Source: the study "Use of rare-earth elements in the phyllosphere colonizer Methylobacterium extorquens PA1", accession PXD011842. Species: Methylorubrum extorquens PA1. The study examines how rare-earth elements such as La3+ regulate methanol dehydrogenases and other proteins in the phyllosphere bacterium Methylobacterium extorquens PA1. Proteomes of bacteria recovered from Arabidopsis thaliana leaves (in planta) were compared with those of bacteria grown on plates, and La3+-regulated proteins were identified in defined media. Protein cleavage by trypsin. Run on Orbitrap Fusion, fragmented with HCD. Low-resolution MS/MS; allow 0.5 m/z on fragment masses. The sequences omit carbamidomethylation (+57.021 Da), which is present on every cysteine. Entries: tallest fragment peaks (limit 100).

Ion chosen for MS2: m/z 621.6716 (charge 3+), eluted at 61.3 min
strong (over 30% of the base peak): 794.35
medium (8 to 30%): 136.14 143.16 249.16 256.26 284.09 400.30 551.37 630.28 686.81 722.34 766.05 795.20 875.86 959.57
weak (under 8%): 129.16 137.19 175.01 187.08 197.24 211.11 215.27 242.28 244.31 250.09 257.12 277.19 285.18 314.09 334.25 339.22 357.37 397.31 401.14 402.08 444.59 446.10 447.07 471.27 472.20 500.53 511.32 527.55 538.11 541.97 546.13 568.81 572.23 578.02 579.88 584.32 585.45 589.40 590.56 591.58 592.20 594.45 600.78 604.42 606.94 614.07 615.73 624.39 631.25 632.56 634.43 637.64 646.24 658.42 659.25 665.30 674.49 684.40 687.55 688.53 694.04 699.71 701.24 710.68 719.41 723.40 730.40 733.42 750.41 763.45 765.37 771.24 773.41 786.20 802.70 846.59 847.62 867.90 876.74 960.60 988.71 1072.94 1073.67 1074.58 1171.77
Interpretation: IYGSALAIGETVEEVRR
Confidence: confident
Calculated monoisotopic mass: 1861.9898 Da
Intensity explained: 41%
Cleavages seen: 8 of 16
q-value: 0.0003
Measured neutral mass: 1861.993 Da
Assigned peaks:
| m/z | ion |
|---|---|
| 594.45 | y10++ |
| 630.28 | y11++ +A |
| 686.81 | y12++ +L |
| 722.34 | y13++ +A |
| 794.35 | y15++ +GS |
| 875.86 | y16++ +Y |
| 277.19 | b2 +IY |
| 334.25 | b3 +G |
| 846.59 | b9 |
| 658.42 | b7-H2O |
| 249.16 | a2 |
| 136.14 | immonium Y |
| 659.25 | b7-H2O 13C |
| 847.62 | b9 13C |